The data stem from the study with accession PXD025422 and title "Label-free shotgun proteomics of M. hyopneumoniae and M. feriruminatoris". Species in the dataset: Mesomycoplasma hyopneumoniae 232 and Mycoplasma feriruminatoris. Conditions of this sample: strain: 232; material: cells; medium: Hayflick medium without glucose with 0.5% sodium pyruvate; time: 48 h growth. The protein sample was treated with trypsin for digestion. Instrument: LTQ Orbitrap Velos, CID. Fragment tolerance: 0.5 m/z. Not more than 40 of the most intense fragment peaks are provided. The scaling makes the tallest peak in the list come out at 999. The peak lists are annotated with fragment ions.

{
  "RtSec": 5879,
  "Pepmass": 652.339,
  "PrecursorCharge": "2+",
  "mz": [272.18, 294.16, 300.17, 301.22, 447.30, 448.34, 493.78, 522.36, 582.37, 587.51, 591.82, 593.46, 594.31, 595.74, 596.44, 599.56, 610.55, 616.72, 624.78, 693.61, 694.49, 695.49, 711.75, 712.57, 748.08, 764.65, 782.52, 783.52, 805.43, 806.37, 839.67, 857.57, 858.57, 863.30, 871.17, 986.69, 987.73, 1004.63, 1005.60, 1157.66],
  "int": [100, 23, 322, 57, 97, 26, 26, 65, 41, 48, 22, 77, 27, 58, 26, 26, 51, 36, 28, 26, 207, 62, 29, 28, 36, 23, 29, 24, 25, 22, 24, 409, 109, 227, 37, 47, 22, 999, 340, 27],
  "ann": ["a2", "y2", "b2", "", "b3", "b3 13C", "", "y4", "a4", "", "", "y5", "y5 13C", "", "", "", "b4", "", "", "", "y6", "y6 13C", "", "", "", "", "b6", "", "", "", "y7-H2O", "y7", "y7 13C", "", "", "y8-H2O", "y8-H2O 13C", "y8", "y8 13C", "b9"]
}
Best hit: LWFYTAEVFK
How sure: 99%
Calculated monoisotopic mass: 1302.6649 Da; Matched intensity: 79%; Source protein: ABC transporter permease (dppB_2, A0A223MB07); Organism: Mesomycoplasma hyopneumoniae